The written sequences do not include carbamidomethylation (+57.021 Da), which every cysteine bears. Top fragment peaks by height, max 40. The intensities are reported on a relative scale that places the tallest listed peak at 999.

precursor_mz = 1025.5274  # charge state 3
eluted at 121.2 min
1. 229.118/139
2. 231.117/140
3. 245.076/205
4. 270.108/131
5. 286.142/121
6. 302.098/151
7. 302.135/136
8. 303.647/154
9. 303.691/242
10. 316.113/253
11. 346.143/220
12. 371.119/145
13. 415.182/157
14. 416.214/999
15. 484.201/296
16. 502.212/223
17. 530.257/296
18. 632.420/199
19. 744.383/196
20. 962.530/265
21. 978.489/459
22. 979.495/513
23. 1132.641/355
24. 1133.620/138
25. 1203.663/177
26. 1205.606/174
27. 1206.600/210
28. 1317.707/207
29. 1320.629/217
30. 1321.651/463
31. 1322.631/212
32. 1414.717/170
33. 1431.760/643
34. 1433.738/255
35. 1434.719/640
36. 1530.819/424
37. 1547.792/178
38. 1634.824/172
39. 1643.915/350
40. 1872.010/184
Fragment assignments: 632.420 y5 | 962.530 y8 +TND | 1132.641 y10 +GI | 1203.663 y11 +A | 1317.707 y12 +N | 1431.760 y13 +N | 1530.819 y14 +V | 1643.915 y15 +L | 1872.010 y17 +DI | 231.117 b2 +MV | 346.143 b3 +D | 1414.717 y13-NH3 | 302.135 int(EAT) | 316.113 int(DEA) | 415.182 int(VDEA)
Sequences that fit:
  MVDEATEALGSVDILVNNAGITNDKLMLK	0.90
Formula: C131H224N34O46S2 | Calculated mass: 3073.5675 Da | Source protein: 3-oxoacyl-[acyl-carrier-protein] reductase (fabG, A0AAX1K2C8) | Species: Streptococcus mutans | Precursor neutral mass: 3073.560 Da

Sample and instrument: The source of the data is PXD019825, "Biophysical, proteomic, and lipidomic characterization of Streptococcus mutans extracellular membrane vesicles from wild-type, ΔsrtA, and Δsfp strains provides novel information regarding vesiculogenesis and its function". This one is from Streptococcus mutans serotype C. The protease here was trypsin. Which instrument? Q Exactive HF.